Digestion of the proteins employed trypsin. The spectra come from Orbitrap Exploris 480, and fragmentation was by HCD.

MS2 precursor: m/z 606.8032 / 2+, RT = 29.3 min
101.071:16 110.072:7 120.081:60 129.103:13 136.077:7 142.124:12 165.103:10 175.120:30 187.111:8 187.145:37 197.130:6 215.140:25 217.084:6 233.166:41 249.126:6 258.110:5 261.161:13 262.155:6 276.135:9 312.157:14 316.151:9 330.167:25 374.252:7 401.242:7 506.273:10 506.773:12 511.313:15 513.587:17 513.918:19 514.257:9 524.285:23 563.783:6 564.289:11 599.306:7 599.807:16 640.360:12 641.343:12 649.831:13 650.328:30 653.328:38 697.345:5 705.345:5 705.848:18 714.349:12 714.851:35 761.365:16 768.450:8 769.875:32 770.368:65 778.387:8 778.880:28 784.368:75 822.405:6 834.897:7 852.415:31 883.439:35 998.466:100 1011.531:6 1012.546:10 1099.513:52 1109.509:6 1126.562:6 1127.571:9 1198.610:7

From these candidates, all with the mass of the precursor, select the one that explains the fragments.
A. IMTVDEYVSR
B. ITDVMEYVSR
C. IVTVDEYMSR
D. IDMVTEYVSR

B
Matched b and y ions: 5 for A, 10 for B, 3 for C and 5 for D.

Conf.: almost certain
Identified fragments:
| m/z | ion |
|---|---|
| 175.120 | y1 |
| 262.155 | y2 |
| 524.285 | y4 |
| 653.328 | y5 |
| 784.368 | y6 |
| 883.439 | y7 |
| 998.466 | y8 |
| 1099.513 | y9 |
| 215.140 | b2 |
| 330.167 | b3 |
| 506.273 | y4-H2O |
| 197.130 | b2-H2O |
| 312.157 | b3-H2O |
| 187.145 | a2 |
| 316.151 | int(TDV) |
| 136.077 | imm. Y |